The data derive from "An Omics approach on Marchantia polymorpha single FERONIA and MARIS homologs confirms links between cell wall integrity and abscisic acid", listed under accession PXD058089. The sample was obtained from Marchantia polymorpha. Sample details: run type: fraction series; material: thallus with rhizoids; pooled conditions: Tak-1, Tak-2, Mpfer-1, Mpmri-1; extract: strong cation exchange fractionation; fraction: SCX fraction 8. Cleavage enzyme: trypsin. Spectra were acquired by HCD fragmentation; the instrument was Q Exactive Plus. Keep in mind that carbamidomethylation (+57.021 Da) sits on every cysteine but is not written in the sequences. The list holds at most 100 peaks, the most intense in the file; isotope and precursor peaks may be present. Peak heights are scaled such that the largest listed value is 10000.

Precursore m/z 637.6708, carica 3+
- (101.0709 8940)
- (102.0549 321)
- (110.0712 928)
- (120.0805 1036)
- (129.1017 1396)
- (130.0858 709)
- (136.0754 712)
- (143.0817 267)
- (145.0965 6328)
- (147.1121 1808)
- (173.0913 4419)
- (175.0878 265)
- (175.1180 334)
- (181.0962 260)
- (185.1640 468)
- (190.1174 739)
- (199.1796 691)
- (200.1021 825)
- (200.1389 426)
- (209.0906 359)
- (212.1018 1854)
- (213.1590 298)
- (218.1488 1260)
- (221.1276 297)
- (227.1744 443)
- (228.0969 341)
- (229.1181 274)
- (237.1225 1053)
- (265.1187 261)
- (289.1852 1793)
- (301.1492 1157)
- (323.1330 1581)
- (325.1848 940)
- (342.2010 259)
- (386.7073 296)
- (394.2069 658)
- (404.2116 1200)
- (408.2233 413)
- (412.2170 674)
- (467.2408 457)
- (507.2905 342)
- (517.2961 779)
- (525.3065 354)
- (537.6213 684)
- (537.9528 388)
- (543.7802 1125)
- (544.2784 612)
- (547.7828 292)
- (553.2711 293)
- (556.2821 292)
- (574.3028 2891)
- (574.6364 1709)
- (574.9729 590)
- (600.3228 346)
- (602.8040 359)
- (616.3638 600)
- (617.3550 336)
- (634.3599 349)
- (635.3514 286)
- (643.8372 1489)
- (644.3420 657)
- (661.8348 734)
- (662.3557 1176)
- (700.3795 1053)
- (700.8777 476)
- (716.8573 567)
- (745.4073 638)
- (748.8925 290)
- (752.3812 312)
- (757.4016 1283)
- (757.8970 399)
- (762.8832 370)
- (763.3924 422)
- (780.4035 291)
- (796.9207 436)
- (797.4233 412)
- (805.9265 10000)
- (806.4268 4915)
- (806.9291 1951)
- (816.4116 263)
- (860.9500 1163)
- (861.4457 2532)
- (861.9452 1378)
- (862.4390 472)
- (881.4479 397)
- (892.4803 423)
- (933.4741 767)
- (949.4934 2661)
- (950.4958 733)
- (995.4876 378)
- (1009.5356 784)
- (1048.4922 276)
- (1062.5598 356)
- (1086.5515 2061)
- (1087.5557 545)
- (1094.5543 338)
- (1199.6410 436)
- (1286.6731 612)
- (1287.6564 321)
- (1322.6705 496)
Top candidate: TAQPNLSLHGFEVIDAAK - 0.99
Mods: none
Calculated mass: 1909.9898 Da
Error: +0.4 ppm
Bonds covered: 16 of 17
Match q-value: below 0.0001
Protein match: Peroxidase (AXG93_4510s1230, A0A176WDZ9)
Taxon: Marchantia polymorpha
Precursor neutral mass: 1909.991 Da
Fragment annotation: 101.0709 imm. Q | 102.0549 imm. E | 110.0712 imm. H | 120.0805 imm. F | 129.1017 y1-18 | 130.0858 y1-17 | 143.0817 int(AA) | 145.0965 y3(2+) | 147.1121 y1 | 173.0913 b2 | 185.1640 int(VI-28) | 200.1021 int(AQ) | 200.1389 y2-18 | 212.1018 int(PN) | 213.1590 int(VI) | 218.1488 y2 | 229.1181 int(EV) | 289.1852 y3 | 301.1492 b3 | 325.1848 int(PNL) | 342.2010 int(EVI) | 404.2116 y4 | 412.2170 int(PNLS) | 517.2961 y5 | 537.6213 y15(3+) | 537.9528 y15(3+) 13C | 543.7802 y10(2+) | 544.2784 y10(2+) 13C | 600.3228 y11(2+) | 616.3638 y6 | 643.8372 y12(2+) | 644.3420 y12(2+) 13C | 662.3557 int(PNLSLH) | 700.3795 y13(2+) | 700.8777 y13(2+) 13C | 745.4073 y7 | 748.8925 y14-17(2+) | 757.4016 y14(2+) | 757.8970 y14(2+) 13C | 796.9207 y15-18(2+) | 797.4233 y15-18(2+) 13C | 805.9265 y15(2+) | 806.4268 y15(2+) 13C | 806.9291 y15(2+) 13C2 | 860.9500 y16-18(2+) | 861.4457 y16-17(2+) | 861.9452 y16-17(2+) 13C | 862.4390 y16-17(2+) 13C2 | 892.4803 y8 | 949.4934 y9 | 950.4958 y9 13C | 1086.5515 y10 | 1087.5557 y10 13C | 1199.6410 y11 | 1286.6731 y12